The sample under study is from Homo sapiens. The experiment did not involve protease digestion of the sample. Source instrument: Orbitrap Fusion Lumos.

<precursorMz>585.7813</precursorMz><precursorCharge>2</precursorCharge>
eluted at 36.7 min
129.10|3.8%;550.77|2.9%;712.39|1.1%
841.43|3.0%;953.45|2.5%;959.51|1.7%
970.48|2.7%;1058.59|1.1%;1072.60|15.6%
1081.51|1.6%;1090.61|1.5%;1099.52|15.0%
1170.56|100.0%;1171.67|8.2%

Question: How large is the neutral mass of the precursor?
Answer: 1169.548 Da, from (m/z − 1.00728) × 2.

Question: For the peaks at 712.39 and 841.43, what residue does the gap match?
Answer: gap=129.04; residue=glutamate (E); residue mass=129.04

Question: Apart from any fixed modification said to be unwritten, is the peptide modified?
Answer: None.

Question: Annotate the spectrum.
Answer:
y5: 712.39
y6 +E: 841.43
y7 +E: 970.48
y8 +E: 1099.52
b8: 1081.51
y7-NH3: 953.45
p: 1170.56

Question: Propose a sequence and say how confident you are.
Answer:
- AEEERYFRA (confidence 99%)

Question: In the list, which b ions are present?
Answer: b8.

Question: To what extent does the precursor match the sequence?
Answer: Theoretical m/z = 585.7805, thus error = +1.3 ppm.

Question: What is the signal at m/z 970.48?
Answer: The peak at m/z 970.48 comes from y7, that is, the last 7 residues (EERYFRA), charge 1+.